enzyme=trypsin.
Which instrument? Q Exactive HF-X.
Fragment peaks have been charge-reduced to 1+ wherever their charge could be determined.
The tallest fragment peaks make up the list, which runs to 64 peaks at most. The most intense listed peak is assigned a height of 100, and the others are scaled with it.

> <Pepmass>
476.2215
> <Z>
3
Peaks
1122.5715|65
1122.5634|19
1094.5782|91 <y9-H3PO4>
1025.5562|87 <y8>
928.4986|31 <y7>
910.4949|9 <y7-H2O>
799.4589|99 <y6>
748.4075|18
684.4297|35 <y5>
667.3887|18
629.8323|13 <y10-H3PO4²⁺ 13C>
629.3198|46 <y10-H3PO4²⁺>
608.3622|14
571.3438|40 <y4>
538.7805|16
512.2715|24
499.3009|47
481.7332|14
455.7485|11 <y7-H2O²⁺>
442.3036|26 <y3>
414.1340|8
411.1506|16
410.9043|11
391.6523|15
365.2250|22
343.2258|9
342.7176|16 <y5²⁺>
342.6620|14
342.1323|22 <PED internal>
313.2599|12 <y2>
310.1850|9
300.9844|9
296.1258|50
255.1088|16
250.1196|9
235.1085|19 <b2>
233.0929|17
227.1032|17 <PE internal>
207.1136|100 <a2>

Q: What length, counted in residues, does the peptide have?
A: 11 residues long.

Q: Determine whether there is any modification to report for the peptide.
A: Yes; phosphorylation on S3, a heavy SILAC label on R10 and a SILAC label on K11.

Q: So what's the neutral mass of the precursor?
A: M = (m/z − 1.00728) × 3 = 1425.643 Da.

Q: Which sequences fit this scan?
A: AYS(+79.97)PEDLEER(+6.02)K(+4.03)
Match confidence: 99%

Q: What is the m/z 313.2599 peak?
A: The peak at m/z 313.2599 belongs to y2, i.e. the last 2 residues (RK), charge 1+.

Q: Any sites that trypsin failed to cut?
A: Missed sites: 0.